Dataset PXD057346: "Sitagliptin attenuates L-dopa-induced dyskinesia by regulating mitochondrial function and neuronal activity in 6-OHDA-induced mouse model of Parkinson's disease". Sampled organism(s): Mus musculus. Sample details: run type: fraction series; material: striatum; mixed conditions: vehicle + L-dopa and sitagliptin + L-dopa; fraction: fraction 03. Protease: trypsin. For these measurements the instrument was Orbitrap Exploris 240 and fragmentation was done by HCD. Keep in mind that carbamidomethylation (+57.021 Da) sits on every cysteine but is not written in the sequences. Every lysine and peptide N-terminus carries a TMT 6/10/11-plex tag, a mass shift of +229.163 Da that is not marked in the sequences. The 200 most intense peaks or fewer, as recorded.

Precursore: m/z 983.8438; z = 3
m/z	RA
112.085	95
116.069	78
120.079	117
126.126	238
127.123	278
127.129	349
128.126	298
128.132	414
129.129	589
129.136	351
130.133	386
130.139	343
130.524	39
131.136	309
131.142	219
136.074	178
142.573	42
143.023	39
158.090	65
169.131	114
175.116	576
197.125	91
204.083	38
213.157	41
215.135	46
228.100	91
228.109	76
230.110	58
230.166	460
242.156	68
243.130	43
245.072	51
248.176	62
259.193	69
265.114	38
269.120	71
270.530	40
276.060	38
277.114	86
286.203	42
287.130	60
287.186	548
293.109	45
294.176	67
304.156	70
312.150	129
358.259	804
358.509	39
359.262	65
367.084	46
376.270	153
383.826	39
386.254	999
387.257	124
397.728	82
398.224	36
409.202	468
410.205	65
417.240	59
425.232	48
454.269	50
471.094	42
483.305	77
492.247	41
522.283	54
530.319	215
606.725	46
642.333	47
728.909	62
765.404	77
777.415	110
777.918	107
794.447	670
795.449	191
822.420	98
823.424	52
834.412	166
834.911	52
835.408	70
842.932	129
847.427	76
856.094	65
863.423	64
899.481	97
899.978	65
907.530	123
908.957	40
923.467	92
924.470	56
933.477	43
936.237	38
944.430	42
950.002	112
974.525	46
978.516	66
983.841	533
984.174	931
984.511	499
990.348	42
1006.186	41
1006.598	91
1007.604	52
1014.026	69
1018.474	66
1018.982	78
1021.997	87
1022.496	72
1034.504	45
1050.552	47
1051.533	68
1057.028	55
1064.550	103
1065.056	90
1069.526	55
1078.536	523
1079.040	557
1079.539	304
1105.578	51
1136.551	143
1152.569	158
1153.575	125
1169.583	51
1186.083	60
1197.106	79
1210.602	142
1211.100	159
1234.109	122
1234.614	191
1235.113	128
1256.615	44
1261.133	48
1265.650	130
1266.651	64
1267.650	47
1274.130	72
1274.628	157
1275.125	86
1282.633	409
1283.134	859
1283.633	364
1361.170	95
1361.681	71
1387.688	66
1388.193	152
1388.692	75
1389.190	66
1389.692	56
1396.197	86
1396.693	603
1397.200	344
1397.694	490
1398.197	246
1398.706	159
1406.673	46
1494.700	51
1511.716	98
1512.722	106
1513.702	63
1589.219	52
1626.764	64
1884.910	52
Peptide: GVPPVDIVFERDMLTQTYELIER
ID confidence: secure
Alternative assignments: -
Mods: only the fixed ones
Molecular formula: C130[13C]4H214N31[15N]O40S
Precursor mass error: -14.4 ppm
Share of listed intensity explained: 84%
From protein: General transcription factor 3C polypeptide 1 (Gtf3c1, Q8K284)
Location: 359-381
Species: Mus musculus
Stretches of unproven order: P4-D6, F9-E10, Y18-E19
What each peak is: 175.116 is y(1) | 304.156 is y(2) | 417.240 is y(3) | 530.319 is y(4) | 822.420 is y(6) | 923.467 is y(7) | 1051.533 is y(8) | 1152.569 is y(9) | 1265.650 is y(10) | 1396.693 is y(11) | 1511.716 is y(12) | 834.412 is y(13)^2+ | 1021.997 is y(16)^2+ | 1078.536 is y(17)^2+ | 1234.109 is y(20)^2+ | 1282.633 is y(21)^2+ | 287.186 is b(1) | 386.254 is b(2) | 483.305 is b(3) | 794.447 is b(6) | 907.530 is b(7) | 1006.598 is b(8) | 777.415 is b(12)^2+ | 842.932 is b(13)^2+ | 899.481 is b(14)^2+ | 950.002 is b(15)^2+ | 1014.026 is b(16)^2+ | 1064.550 is b(17)^2+ | 1210.602 is b(19)^2+ | 1388.193 is b(22)^2+ | 158.090 is y(1)-NH3 | 287.130 is y(2)-NH3 | 642.333 is y(5)-NH3 | 1034.504 is y(8)-NH3 | 1494.700 is y(12)-NH3 | 1069.526 is y(17)-H2O^2+ | 1274.130 is y(21)-NH3^2+ | 259.193 is a(1) | 358.259 is a(2) | 983.841 is precursor^3+ | 169.131 is internal VP-CO | 197.125 is internal VP | 213.157 is internal IV | 215.135 is internal LT | 230.110 is internal TQ | 243.130 is internal EL | 265.114 is internal TY | 277.114 is internal FE | 293.109 is internal YE | 294.176 is internal VPP | 312.150 is internal PVD | 409.202 is internal PPVD | 425.232 is internal PVDI | 522.283 is internal PPVDI | 112.085 is imm R-NH3 | 120.079 is imm F | 136.074 is imm Y | 230.166 is tag ion | 126.126 is reporter | 127.123 is reporter | 127.129 is reporter | 128.126 is reporter | 128.132 is reporter | 129.129 is reporter | 129.136 is reporter | 130.133 is reporter | 130.139 is reporter | 131.136 is reporter | 131.142 is reporter | 359.262 is a(2) iso1 | 387.257 is b(2) iso1 | 410.205 is internal PPVD iso1 | 777.918 is b(12)^2+ iso1 | 795.449 is b(6) iso1 | 823.424 is y(6) iso1 | 834.911 is y(13)^2+ iso1 | 835.408 is y(13)^2+ iso2 | 899.978 is b(14)^2+ iso1 | 924.470 is y(7) iso1 | 984.174 is precursor^3+ iso1 | 984.511 is precursor^3+ iso2 | 1007.604 is b(8) iso1 | 1022.496 is y(16)^2+ iso1 | 1065.056 is b(17)^2+ iso1 | 1079.040 is y(17)^2+ iso1 | 1079.539 is y(17)^2+ iso2 | 1153.575 is y(9) iso1 | 1211.100 is b(19)^2+ iso1 | 1234.614 is y(20)^2+ iso1 | 1235.113 is y(20)^2+ iso2 | 1266.651 is y(10) iso1 | 1267.650 is y(10) iso2 | 1274.628 is y(21)-NH3^2+ iso1 | 1275.125 is y(21)-NH3^2+ iso2 | 1283.134 is y(21)^2+ iso1 | 1283.633 is y(21)^2+ iso2 | 1388.692 is b(22)^2+ iso1 | 1389.190 is b(22)^2+ iso2 | 1389.692 is b(22)^2+ iso3 | 1397.694 is y(11) iso1 | 1398.706 is y(11) iso2 | 1512.722 is y(12) iso1